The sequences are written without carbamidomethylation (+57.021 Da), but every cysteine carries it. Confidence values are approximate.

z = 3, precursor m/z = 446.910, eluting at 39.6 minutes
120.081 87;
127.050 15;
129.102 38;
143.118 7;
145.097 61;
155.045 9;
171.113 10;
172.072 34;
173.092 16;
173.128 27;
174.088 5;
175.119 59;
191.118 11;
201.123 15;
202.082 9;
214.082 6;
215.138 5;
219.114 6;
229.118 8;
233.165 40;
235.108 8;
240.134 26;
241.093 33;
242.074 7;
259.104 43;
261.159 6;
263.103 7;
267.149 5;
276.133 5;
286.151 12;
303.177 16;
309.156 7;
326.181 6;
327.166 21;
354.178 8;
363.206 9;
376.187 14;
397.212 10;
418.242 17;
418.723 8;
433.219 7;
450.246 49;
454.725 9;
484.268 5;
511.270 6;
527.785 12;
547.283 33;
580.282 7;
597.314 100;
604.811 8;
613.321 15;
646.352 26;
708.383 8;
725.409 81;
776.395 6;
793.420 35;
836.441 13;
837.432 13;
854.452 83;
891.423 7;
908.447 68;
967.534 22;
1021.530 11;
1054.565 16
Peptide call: IGNSLEKFFQR
Confidence in the match: 99%
Modified residues: none | Matched intensity: 60% | Bond coverage: 10 of 10 | Precursor neutral mass: 1337.708 Da | Residues whose order the peaks leave open: none
Ion assignments:
120.081 87 (imm(F));
127.050 15 (n/a);
129.102 38 (n/a);
143.118 7 (a2);
145.097 61 (n/a);
155.045 9 (n/a);
171.113 10 (b2);
172.072 34 (int(GN));
173.092 16 (n/a);
173.128 27 (int(SL-CO));
174.088 5 (int(NS-CO));
175.119 59 (y1);
191.118 11 (n/a);
201.123 15 (int(SL));
202.082 9 (int(NS));
214.082 6 (n/a);
215.138 5 (n/a);
219.114 6 (n/a);
229.118 8 (n/a);
233.165 40 (n/a);
235.108 8 (n/a);
240.134 26 (n/a);
241.093 33 (int(GNS-H2O));
242.074 7 (n/a);
259.104 43 (int(GNS));
261.159 6 (n/a);
263.103 7 (n/a);
267.149 5 (n/a);
276.133 5 (int(FQ));
286.151 12 (y2-NH3);
303.177 16 (y2);
309.156 7 (n/a);
326.181 6 (n/a);
327.166 21 (n/a);
354.178 8 (b4-H2O);
363.206 9 (y5²⁺);
376.187 14 (n/a);
397.212 10 (n/a);
418.242 17 (n/a);
418.723 8 (y6-H2O²⁺);
433.219 7 (y3-NH3);
450.246 49 (y3);
454.725 9 (n/a);
484.268 5 (y7²⁺);
511.270 6 (n/a);
527.785 12 (y8²⁺);
547.283 33 (n/a);
580.282 7 (y4-NH3);
597.314 100 (y4);
604.811 8 (y10-NH3²⁺);
613.321 15 (y10²⁺);
646.352 26 (n/a);
708.383 8 (y5-NH3);
725.409 81 (y5);
776.395 6 (n/a);
793.420 35 (n/a);
836.441 13 (y6-H2O);
837.432 13 (y6-NH3);
854.452 83 (y6);
891.423 7 (n/a);
908.447 68 (n/a);
967.534 22 (y7);
1021.530 11 (n/a);
1054.565 16 (y8)

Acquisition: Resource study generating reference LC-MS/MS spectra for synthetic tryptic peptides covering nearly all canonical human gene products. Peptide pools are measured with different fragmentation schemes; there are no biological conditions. Sample details: run type: standard. Fragmentation by HCD. Origin: chemical peptide synthesis.